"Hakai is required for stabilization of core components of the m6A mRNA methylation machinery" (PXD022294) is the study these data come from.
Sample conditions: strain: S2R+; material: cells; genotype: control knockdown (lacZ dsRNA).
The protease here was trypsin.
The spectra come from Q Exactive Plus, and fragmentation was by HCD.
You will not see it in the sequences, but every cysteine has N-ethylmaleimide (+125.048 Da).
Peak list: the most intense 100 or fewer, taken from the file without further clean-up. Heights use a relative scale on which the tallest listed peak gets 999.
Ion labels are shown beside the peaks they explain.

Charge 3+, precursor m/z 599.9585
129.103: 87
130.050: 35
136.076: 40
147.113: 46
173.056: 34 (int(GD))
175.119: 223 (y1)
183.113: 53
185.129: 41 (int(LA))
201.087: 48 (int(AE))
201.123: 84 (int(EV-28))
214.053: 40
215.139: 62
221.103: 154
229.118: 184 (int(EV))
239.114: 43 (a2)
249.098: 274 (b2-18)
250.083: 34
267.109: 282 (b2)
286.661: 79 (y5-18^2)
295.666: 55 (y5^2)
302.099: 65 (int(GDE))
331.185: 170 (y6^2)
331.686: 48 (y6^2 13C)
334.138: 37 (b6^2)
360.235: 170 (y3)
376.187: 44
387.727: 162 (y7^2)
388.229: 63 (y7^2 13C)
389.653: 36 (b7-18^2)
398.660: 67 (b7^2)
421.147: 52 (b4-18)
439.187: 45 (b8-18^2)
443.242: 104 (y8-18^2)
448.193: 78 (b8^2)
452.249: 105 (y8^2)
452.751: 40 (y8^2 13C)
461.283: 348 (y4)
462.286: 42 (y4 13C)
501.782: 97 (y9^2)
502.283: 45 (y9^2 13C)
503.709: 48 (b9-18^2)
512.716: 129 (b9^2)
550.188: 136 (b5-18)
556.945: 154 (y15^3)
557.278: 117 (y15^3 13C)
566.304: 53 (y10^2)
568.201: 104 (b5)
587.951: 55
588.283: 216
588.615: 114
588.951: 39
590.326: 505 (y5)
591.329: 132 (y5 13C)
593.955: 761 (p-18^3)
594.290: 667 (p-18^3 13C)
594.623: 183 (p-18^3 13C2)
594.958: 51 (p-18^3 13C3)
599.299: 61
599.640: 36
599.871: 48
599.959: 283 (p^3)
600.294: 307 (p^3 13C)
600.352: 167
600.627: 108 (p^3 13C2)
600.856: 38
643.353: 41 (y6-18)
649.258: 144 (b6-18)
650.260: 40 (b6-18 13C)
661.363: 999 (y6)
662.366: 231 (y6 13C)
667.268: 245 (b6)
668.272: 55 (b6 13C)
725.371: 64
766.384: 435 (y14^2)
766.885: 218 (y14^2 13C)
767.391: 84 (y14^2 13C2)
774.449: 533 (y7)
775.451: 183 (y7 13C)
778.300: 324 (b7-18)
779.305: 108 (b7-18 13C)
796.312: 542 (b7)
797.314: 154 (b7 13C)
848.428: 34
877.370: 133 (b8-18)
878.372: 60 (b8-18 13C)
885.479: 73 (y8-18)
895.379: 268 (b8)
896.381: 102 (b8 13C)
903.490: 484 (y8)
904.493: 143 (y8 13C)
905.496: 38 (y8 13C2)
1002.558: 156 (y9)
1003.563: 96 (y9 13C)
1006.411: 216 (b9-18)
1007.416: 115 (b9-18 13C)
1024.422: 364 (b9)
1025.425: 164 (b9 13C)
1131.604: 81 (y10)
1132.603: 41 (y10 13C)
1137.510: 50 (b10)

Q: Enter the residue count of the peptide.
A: Residue count: 16.

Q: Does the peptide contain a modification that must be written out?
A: None.

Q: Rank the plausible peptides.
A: {"EHGDEVEVELAETGKR": "99%"}